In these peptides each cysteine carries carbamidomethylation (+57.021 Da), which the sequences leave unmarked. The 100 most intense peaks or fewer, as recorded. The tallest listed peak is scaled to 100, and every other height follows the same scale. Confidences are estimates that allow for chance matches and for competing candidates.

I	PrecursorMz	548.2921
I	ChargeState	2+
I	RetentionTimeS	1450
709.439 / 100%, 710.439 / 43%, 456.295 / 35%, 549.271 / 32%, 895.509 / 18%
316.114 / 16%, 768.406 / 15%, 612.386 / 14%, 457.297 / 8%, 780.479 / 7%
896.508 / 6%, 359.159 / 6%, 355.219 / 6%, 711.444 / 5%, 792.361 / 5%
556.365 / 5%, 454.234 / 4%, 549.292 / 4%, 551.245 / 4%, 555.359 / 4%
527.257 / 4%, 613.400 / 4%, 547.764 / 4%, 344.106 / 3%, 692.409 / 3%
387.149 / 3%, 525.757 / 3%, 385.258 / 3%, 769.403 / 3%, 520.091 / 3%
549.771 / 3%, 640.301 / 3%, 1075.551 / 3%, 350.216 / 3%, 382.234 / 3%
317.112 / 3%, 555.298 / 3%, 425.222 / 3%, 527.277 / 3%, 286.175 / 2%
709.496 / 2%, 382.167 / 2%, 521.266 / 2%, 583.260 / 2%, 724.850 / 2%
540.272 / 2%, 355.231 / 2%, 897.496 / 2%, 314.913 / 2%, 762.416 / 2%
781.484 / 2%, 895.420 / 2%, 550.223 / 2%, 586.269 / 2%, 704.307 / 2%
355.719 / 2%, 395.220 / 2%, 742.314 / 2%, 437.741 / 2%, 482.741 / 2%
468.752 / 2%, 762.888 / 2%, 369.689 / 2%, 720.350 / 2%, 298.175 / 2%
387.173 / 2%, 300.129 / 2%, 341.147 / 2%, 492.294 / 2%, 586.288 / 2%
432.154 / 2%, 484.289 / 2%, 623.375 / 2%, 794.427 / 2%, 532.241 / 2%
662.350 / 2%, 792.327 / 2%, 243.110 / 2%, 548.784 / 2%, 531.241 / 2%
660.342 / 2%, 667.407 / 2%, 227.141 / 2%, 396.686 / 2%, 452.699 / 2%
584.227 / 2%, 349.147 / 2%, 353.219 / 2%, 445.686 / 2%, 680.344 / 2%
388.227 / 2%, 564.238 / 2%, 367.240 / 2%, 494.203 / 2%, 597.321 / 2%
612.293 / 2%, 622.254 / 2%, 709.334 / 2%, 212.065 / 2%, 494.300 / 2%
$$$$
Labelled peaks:
ion	m/z
b3	316.114
int DAPG	341.147
y7^2+	355.219
y7^2+ M+1	355.719
a4	359.159
y8-17^2+	382.234
b4	387.149
y4	456.295
y4 M+1	457.297
y5	555.359
y6	612.386
b7	640.301
y7-17	692.409
y7	709.439
y7 M+1	710.439
y7 M+2	711.444
y8	780.479
y8 M+1	781.484
y9	895.509
y9 M+1	896.508
Possible sequences: {"AEDAPGVPLRA": "99%"}
Formula: C47H78N14O16
Calculated monoisotopic mass: 1094.5720 Da
Error: -2.2 ppm
Bonds covered: 6 of 10
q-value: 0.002
Termini: one end was not made by the enzyme

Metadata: Species listed for the study: Homo sapiens and Sus scrofa domesticus. The proteins had been digested by trypsin. Data were collected on Bruker Daltonics timsTOF series.